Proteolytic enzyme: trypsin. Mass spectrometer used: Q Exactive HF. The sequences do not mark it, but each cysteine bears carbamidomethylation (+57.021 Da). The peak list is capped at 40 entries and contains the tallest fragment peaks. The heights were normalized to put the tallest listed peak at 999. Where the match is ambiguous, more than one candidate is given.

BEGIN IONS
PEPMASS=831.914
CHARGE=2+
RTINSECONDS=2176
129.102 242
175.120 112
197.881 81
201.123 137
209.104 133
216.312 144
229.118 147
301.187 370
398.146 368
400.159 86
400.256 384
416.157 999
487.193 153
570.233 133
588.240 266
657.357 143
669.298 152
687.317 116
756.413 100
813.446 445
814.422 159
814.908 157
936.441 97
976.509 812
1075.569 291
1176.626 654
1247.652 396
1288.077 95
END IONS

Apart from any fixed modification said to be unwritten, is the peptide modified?
None to report.

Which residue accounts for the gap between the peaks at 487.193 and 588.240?
Difference 101.047, in line with threonine (T) (residue mass 101.048).

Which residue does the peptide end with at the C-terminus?
The residue is lysine (K).

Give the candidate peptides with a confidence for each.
{"DYHATVYGVGAEVGPK": "very strong, 99%"}

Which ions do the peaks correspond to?
- y1-H2O+, 129.102
- internal TV, 201.123
- internal HA, 209.104
- internal EV, 229.118
- y3+, 301.187
- b3-H2O+, 398.146
- y4+, 400.256
- b3+, 416.157
- b4+, 487.193
- b5-H2O+, 570.233
- b5+, 588.240
- y7+, 657.357
- b6-H2O+, 669.298
- y9+, 813.446
- y10+, 976.509
- y11+, 1075.569
- y12+, 1176.626
- y13+, 1247.652

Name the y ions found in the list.
y3, y4, y7, y9, y10, y11, y12 and y13.

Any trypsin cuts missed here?
Missed cleavages: none.

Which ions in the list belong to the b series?
b3, b4 and b5.

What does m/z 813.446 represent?
The peak at m/z 813.446 belongs to y9+, i.e. the last 9 residues (GVGAEVGPK), charge 1+.